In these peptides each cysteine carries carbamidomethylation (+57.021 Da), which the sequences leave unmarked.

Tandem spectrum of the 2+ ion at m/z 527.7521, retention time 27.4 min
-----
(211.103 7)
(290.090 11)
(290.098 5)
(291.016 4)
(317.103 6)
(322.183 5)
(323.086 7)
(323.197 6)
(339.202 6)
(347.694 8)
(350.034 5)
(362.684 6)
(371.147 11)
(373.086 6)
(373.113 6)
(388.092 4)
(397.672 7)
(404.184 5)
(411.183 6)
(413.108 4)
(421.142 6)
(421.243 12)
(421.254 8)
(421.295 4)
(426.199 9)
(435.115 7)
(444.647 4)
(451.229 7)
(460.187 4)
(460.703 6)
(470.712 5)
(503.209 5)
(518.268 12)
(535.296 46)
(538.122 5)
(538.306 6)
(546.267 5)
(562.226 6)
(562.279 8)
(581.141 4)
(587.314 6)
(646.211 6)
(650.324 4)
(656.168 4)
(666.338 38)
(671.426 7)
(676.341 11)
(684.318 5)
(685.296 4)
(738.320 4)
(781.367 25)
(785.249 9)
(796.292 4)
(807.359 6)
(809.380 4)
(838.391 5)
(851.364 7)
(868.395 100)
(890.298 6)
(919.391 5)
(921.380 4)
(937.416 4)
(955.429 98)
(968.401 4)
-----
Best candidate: VSSDMNVFR - confident
Mods: none | Elemental formula: C44H71N13O15S | Monoisotopic mass: 1053.4913 Da | Intensity explained: 53% | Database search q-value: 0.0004 | Protein: TonB-dependent receptor (CCNA_01021, A0A0H3C6A4) | Protein's organism: Caulobacter vibrioides | Precursor neutral mass: 1053.490 Da | Specificity: one end was not made by the enzyme
Assigned peaks: 322.183 -> y2, 421.254 -> y3, 535.296 -> y4, 666.338 -> y5, 781.367 -> y6, 868.395 -> y7, 955.429 -> y8, 518.268 -> y4-NH3, 851.364 -> y7-NH3, 937.416 -> y8-H2O, 290.098 -> internal-SSD, 460.187 -> internal-DMNV

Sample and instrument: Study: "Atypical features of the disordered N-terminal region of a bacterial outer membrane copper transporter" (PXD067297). Taxonomy: Caulobacter vibrioides NA1000. Proteolysis was carried out with trypsin. Measurements were performed with timsTOF Pro as the instrument.